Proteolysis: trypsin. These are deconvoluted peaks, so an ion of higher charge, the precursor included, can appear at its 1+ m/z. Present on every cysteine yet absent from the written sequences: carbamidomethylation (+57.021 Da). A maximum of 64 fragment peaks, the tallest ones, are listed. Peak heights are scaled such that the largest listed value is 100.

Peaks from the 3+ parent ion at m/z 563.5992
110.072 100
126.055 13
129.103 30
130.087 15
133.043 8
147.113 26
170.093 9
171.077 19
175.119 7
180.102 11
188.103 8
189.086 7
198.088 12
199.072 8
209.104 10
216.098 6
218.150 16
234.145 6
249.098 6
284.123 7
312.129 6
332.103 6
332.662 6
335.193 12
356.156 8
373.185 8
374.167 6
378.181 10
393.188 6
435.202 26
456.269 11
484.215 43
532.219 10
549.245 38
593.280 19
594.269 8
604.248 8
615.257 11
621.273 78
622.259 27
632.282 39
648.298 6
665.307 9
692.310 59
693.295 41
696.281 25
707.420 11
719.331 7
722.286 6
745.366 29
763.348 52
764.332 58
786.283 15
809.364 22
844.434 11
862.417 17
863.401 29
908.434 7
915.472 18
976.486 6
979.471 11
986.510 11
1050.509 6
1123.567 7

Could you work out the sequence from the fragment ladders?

The precursor m/z of 563.5992 at charge 3+ translates to a neutral mass of 1687.776 Da.

y ions in order from the C-terminus, measured from water plus a proton (19.018):
y1 147.113: +128.095 = K
y2 218.150: +71.037 = A
y3 378.181: +160.031 = C(+57.02)
y4 435.202: +57.021 = G
y5 549.245: +114.043 = N
y6 696.281: +147.036 = M(+15.99)
y7 809.364: +113.083 = L/I
y8 908.434: +99.070 = V
y9 979.471: +71.037 = A
y10 1050.509: +71.038 = A
What is left from the last y ion to MH+: 638.27 = residues left unassigned

From the N-terminus, the b series, with one proton (1.007) as its origin:
b2 216.098: +215.091 = a gap that fits N + T, or Q + S (order open)
b4 374.167: +158.069 = a gap that fits A + S, or G + T (order open)

Joining the ladders at b 374.167 and y 1050.509: 265.11 = a gap that fits H + Q (order open)

These steps get as far as <gap 215.091><gap 158.069><gap 265.11>AAVLM[Oxidation]NGCAK, leaving the gaps open. Any L could be I.

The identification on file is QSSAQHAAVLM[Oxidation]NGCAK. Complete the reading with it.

The gap of 215.091 is QS, calculated 215.091.
The gap of 158.069 is SA, calculated 158.069.
The gap of 265.11 is QH, calculated 265.117.
The whole peptide comes to 1687.777 Da, against 1687.776 measured.

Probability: 0.99
What each peak is:
110.072  H immonium
129.103  y1-H2O
130.087  y1-NH3
133.043  C(cam) immonium
147.113  y1
188.103  a2
198.088  b2-H2O
199.072  b2-NH3
209.104  int HA
216.098  b2
218.150  y2
332.103  int NGC
356.156  b4-H2O
374.167  b4
378.181  y3
435.202  y4
484.215  b5-H2O
532.219  y5-NH3
549.245  y5
621.273  b6-H2O
622.259  b6-NH3
632.282  y6-CH4SO
692.310  b7-H2O
693.295  b7-NH3
696.281  y6
745.366  y7-CH4SO
763.348  b8-H2O
764.332  b8-NH3
809.364  y7
844.434  y8-CH4SO
862.417  b9-H2O
863.401  b9-NH3
908.434  y8
915.472  y9-CH4SO
976.486  b10-NH3
979.471  y9
986.510  y10-CH4SO
1050.509  y10
1123.567  y11-CH4SO